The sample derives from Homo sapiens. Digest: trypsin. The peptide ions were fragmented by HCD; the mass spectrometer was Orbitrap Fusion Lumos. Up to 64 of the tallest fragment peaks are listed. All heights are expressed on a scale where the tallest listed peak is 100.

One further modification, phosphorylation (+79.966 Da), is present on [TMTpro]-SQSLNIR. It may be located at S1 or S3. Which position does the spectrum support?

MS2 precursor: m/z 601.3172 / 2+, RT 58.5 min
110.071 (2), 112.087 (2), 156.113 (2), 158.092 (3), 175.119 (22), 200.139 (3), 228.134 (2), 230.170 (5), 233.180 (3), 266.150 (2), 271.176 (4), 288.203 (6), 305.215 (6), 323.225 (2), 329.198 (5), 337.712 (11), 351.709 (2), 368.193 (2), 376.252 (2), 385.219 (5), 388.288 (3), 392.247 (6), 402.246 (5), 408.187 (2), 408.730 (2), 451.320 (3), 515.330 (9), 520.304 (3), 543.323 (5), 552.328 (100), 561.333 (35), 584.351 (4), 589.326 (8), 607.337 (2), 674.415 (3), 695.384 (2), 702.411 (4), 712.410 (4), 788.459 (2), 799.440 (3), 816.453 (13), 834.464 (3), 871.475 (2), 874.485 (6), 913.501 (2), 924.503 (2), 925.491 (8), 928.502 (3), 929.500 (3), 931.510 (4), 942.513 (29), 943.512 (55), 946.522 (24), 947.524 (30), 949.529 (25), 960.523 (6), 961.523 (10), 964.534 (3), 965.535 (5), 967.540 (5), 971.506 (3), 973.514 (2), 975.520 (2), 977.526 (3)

S3 accounts for b1 at 392.247 and b2 at 520.304, which S1 cannot do. Answer: S3 ([TMTpro]-SQS[Phospho]LNIR).

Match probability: 0.99
Explained peaks:
112.087: immonium R-NH3
158.092: y1-NH3
175.119: y1
271.176: y2-NH3
288.203: y2
305.215: intact tag
385.219: y3-NH3
392.247: b1
402.246: y3
515.330: y4
520.304: b2
552.328: p-H3PO4²⁺
584.351: y5-H3PO4
589.326: b3-H3PO4
702.411: b4-H3PO4
712.410: y6-H3PO4
816.453: b5-H3PO4